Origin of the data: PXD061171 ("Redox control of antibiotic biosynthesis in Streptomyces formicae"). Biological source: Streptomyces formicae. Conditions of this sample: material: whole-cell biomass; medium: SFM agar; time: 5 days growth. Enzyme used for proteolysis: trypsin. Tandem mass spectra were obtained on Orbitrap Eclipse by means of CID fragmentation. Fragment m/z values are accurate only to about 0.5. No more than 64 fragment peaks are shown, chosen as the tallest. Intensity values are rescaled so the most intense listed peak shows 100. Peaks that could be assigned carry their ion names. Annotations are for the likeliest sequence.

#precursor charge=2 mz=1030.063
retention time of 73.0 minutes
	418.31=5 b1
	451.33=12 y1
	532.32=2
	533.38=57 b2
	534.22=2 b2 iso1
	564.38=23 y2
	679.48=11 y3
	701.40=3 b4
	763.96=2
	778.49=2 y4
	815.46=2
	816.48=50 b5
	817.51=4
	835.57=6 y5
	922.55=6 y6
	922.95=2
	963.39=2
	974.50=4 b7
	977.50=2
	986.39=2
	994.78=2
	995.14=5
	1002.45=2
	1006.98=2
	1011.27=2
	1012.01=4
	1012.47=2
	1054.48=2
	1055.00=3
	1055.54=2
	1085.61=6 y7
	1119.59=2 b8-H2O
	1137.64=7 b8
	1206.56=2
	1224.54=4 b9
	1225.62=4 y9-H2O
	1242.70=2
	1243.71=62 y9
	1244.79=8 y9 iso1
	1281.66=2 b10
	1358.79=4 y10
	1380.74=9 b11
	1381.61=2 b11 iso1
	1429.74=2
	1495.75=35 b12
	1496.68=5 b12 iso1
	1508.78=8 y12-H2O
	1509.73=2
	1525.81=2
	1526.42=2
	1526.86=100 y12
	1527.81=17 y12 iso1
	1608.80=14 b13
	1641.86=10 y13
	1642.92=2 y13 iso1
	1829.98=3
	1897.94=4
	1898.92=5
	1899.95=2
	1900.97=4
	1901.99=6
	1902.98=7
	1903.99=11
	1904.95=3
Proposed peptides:
- [TMTpro]-LDPADGTYSGVDIK[TMTpro] | 99%
Formula: C79[13C]14H149N17[15N]4O30
Calculated monoisotopic mass: 2058.1130 Da
Intensity explained: 83%
Bond coverage: 11 of 13
Species: Streptomyces formicae
Order not fixed by the main ion series: P3-A4, G6-T7